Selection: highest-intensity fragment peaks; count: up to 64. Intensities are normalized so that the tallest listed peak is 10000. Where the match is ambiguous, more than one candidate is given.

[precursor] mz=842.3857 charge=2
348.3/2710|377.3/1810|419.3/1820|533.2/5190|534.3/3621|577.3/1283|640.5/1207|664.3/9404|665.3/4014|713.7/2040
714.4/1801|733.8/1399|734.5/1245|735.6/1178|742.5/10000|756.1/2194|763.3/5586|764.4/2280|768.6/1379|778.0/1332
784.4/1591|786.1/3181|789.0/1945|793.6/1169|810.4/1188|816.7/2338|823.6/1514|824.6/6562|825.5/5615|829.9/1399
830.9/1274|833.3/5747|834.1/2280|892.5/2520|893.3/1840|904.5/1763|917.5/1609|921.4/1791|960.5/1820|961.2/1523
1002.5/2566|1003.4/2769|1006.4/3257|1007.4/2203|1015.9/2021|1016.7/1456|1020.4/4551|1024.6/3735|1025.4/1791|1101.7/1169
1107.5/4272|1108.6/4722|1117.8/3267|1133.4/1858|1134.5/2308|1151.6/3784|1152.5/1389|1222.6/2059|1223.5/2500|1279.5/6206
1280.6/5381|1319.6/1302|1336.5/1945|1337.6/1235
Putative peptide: LSGFGDTNEVMNASNK
How sure: near certain
Modifications: none | Theoretical neutral mass: 1682.7570 Da | Explained intensity: 59% | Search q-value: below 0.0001 | Neutral mass: 1682.757 Da | Order not shown by the fragments: G3-F4, S14-K16
Fragment matches:
348.3/2710 <y3>|377.3/1810 <?>|419.3/1820 <y4>|533.2/5190 <y5>|534.3/3621 <?>|577.3/1283 <b6>|640.5/1207 <y12 2+>|664.3/9404 <y6>|665.3/4014 <y6 isotope>|713.7/2040 <?>
714.4/1801 <?>|733.8/1399 <?>|734.5/1245 <?>|735.6/1178 <?>|742.5/10000 <y14 2+>|756.1/2194 <?>|763.3/5586 <y7>|764.4/2280 <y7 isotope>|768.6/1379 <?>|778.0/1332 <?>
784.4/1591 <?>|786.1/3181 <y15 2+>|789.0/1945 <?>|793.6/1169 <?>|810.4/1188 <?>|816.7/2338 <?>|823.6/1514 <?>|824.6/6562 <?>|825.5/5615 <?>|829.9/1399 <?>
830.9/1274 <?>|833.3/5747 <precursor-H2O 2+>|834.1/2280 <?>|892.5/2520 <y8>|893.3/1840 <y8 isotope>|904.5/1763 <?>|917.5/1609 <?>|921.4/1791 <b9>|960.5/1820 <?>|961.2/1523 <?>
1002.5/2566 <b10-H2O>|1003.4/2769 <b10-NH3>|1006.4/3257 <y9>|1007.4/2203 <y9 isotope>|1015.9/2021 <?>|1016.7/1456 <?>|1020.4/4551 <b10>|1024.6/3735 <?>|1025.4/1791 <?>|1101.7/1169 <?>
1107.5/4272 <y10>|1108.6/4722 <?>|1117.8/3267 <?>|1133.4/1858 <b11-H2O>|1134.5/2308 <b11-NH3>|1151.6/3784 <b11>|1152.5/1389 <b11 isotope>|1222.6/2059 <y11>|1223.5/2500 <?>|1279.5/6206 <y12>
1280.6/5381 <y12 isotope>|1319.6/1302 <b13-NH3>|1336.5/1945 <b13>|1337.6/1235 <b13 isotope>

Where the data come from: Species in the dataset: Bathymodiolus thermophilus and Bathymodiolus azoricus. The sample: material: gill tissue. The digestion used trypsin. Low-resolution MS/MS; allow 0.5 m/z on fragment masses.